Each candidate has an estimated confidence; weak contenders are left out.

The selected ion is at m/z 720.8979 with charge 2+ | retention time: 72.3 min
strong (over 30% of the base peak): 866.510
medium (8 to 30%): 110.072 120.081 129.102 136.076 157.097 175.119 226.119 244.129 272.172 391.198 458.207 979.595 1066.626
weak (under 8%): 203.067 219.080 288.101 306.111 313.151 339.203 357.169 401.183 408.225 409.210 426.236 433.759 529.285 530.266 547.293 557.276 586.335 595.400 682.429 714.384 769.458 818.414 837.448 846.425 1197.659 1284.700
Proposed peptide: GVSMSLPSSPLLPR
Assignment confidence: very strong, 99%
Lower-ranked matches: n/a
Molecular formula: C63H109N17O19S
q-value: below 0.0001
From protein: Protein TANC1 (Tanc1, Q0VGY8)
Protein positions: 56-69
Order not shown by the fragments: G1-V2, S9-L12
Interpreted peaks: 866.510 y_8; 129.102 a_2; 272.172 y_2; 244.129 b_3; 1066.626 y_10; 175.119 y_1; 157.097 b_2; 226.119 b_3-H2O; 979.595 y_9; 288.101 int SMS-H2O; 219.080 int SM; 306.111 int SMS; 433.759 y_8++; 557.276 b_6-H2O; 769.458 y_7; 682.429 y_6; 1197.659 y_11; 1284.700 y_12

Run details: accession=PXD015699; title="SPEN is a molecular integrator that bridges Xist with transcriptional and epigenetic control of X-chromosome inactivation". The material is from Mus musculus. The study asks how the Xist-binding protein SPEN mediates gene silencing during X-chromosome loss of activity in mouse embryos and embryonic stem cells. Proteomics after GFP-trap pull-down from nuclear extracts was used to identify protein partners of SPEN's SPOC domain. Sample details: material: nuclear extract; extract: GFP-trap immunoprecipitate. Proteins were digested with trypsin. Mass spectrometer: Q Exactive HF-X. Fragmentation method: HCD.